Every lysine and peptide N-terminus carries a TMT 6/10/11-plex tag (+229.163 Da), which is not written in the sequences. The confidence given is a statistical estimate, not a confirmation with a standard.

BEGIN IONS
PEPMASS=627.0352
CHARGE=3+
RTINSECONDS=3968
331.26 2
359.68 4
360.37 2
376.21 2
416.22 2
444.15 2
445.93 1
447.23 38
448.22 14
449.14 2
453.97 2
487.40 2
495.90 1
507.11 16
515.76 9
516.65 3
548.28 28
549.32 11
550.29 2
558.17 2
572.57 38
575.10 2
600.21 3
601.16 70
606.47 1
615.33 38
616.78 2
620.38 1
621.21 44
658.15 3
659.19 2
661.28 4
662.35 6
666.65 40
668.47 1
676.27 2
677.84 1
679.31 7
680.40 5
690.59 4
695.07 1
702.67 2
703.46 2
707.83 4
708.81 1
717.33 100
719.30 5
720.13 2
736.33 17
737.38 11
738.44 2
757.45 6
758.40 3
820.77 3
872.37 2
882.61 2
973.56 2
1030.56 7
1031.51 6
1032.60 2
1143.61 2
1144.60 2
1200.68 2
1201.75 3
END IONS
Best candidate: TLTIVDTGIGMTKA [50%]; or TLTLVDTGIGMTKA [50%]
These differ only by I and L, which have the same mass.
Precursor neutral mass: 1878.084 Da
Fragment annotation under the best match: 444.15 -> b_2, 447.23 -> y_2, 448.22 -> y_2+i, 487.40 -> b_7²⁺, 507.11 -> b_8-H2O²⁺ or b_8-NH3²⁺, 515.76 -> b_8²⁺, 548.28 -> y_3, 549.32 -> y_3+i, 572.57 -> b_9²⁺, 601.16 -> b_10²⁺, 621.21 -> prec-H2O³⁺, 661.28 -> y_4-H2O, 662.35 -> y_4-NH3, 666.65 -> b_11²⁺, 679.31 -> y_4, 707.83 -> b_12-H2O²⁺, 717.33 -> b_12²⁺, 719.30 -> y_5-NH3, 720.13 -> y_5-NH3+i, 736.33 -> y_5, 757.45 -> b_5, 758.40 -> b_5+i, 872.37 -> b_6, 1030.56 -> b_8, 1031.51 -> b_8+i, 1143.61 -> b_9, 1144.60 -> b_9+i, 1200.68 -> b_10

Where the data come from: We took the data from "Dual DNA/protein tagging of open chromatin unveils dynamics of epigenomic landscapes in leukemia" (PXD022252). Sample origin: Homo sapiens. Biotin-labelled nuclear lysates enriched on streptavidin beads, on-bead LysC/trypsin digestion, TMT labelling, pooling, basic reversed-phase fractionation into 24 fractions; nanoLC on Accucore C18, Orbitrap Fusion with SPS-MS3 TMT quantification. Experimental condition: material: nuclear lysate; extract: streptavidin enrichment of biotin-tagged chromatin proteins. Proteins were digested with trypsin. Fragmentation by CID; spectra measured on LTQ Orbitrap. Fragment masses are of low resolution, good to about 0.5 m/z.